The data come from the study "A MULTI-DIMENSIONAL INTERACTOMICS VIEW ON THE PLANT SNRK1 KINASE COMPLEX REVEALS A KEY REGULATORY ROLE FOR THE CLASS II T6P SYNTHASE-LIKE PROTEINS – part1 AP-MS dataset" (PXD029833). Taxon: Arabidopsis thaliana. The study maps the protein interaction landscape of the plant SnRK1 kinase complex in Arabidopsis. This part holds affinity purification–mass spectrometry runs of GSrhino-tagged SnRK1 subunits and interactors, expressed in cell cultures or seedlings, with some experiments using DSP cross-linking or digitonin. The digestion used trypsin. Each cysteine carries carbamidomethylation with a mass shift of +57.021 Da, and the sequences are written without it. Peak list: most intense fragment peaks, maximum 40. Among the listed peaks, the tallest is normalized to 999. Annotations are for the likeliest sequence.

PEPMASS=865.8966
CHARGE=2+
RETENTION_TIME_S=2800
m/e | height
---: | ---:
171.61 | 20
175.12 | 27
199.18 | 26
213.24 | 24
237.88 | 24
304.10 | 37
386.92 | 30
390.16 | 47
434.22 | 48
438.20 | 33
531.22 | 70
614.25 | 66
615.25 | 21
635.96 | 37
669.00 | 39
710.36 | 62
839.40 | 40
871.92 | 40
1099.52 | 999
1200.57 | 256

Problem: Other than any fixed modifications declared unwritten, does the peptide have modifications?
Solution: No modifications to list.

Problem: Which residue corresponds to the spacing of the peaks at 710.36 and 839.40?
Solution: The gap amounts to 129.04; the matching residue is glutamate (E) at residue mass 129.04.

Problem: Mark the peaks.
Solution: {"175.12": "y1", "434.22": "y3", "710.36": "y5", "839.40": "y6", "1099.52": "y8", "1200.57": "y9", "304.10": "b3", "531.22": "b5", "614.25": "b6-H2O", "615.25": "b6-NH3", "390.16": "int. PYE"}

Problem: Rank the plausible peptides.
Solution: {"DGMNLTPYEYIVCR": "99%"}

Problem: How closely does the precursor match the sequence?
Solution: m/z (calc) = 865.8975; error = -1.0 ppm.